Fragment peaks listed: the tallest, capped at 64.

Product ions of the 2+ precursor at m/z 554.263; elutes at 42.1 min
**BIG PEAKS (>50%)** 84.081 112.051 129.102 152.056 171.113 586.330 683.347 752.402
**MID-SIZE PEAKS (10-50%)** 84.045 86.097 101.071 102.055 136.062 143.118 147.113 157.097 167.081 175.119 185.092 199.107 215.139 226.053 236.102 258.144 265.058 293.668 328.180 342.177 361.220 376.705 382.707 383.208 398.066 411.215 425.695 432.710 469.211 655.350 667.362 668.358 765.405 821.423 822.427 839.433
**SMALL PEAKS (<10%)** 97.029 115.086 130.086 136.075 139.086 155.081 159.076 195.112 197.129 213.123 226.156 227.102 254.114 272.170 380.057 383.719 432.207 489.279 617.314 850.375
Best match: VASPS(+79.97)PQSVR
Certainty: 99%
Molecular formula: C43H75N14O18P | Calculated monoisotopic mass: 1106.5121 Da | Bond coverage: 6 of 9 | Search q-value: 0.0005 | Precursor neutral mass: 1106.511 Da
Peak identities: immonium Q-NH3 84.045, immonium Q 101.071, a2 143.118, b2 171.113, y1 175.119, b3 258.144, y5 2+ 293.668, y6-H3PO4 2+ 328.180, y3 361.220, y7-H3PO4 2+ 376.705, y7 2+ 425.695, y8 2+ 469.211, y4 489.279, y5 586.330, y6-H3PO4 655.350, y7-H3PO4 752.402, y8-H3PO4 839.433, y7 850.375

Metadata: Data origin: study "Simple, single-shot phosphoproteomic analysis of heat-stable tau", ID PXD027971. Species in the dataset: Macaca mulatta and Rattus norvegicus. The study develops an antibody-free, single-shot LC-MS/MS method to profile phosphorylation across the whole heat-stable tau protein, first in young versus aged rat frontal cortex and then in rhesus macaque prefrontal cortex. Macaques of different ages, young (<18 years) and aged (>18 years), including an aged animal with known low tau phosphorylation, were analysed. Each sample was run as total lysate and after TiO2 phosphopeptide enrichment, using either DTT or TCEP reduction. The sample: material: dorsolateral prefrontal cortex; time: 19.5 years of age; age group: aged, low tau phosphorylation; extract: heat-stable fraction, TiO2 phosphopeptide enrichment. Proteolysis: trypsin. Acquisition instrument: Q Exactive.